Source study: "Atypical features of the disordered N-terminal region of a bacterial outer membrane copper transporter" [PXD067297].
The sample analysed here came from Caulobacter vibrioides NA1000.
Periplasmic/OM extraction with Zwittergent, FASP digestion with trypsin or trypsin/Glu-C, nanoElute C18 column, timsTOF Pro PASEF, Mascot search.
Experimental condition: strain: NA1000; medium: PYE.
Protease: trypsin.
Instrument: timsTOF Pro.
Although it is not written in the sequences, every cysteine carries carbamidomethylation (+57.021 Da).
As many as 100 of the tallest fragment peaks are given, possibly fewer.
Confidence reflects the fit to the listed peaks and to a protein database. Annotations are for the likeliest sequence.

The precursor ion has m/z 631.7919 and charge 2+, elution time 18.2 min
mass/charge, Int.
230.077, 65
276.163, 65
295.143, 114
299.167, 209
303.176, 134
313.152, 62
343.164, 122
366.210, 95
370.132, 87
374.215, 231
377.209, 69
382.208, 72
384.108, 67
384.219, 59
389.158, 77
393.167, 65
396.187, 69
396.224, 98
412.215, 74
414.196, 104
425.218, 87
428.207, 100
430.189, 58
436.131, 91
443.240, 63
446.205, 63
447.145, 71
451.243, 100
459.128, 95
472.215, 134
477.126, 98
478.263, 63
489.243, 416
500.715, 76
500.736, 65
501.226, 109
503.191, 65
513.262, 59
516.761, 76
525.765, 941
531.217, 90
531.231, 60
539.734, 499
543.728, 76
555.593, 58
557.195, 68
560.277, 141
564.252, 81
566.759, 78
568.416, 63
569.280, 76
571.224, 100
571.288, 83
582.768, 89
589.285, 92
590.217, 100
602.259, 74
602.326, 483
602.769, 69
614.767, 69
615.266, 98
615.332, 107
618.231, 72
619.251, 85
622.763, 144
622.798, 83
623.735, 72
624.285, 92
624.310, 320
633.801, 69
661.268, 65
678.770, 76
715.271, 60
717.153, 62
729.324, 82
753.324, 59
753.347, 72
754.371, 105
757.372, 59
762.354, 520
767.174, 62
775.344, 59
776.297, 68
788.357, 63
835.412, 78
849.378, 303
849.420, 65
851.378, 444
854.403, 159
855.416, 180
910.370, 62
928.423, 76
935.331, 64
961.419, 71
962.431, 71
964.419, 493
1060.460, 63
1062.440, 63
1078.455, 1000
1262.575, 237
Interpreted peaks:
b3	299.167
y3	303.176
y4	374.215
b4-H2O	396.187
b4	414.196
int. INDS	430.189
y5-NH3	472.215
y5	489.243
b5	501.226
y10-NH3^2	531.217
y10^2	539.734
y6	602.326
prec-H2O^2	622.798
b6	661.268
y7	762.354
y8	849.378
y9	964.419
y10-H2O	1060.460
y10	1078.455
prec	1262.575
ID: AINDSCLN[+0.9840]AGAR
Assignment confidence: 0.99
Modifications: deamidation on N8
Elemental formula: C49H83N17O20S
Calculated mass: 1261.5721 Da
Explained intensity: 40%
Bond coverage: 8 of 11
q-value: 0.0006
Order taken from the database: A1-I2, G10-R12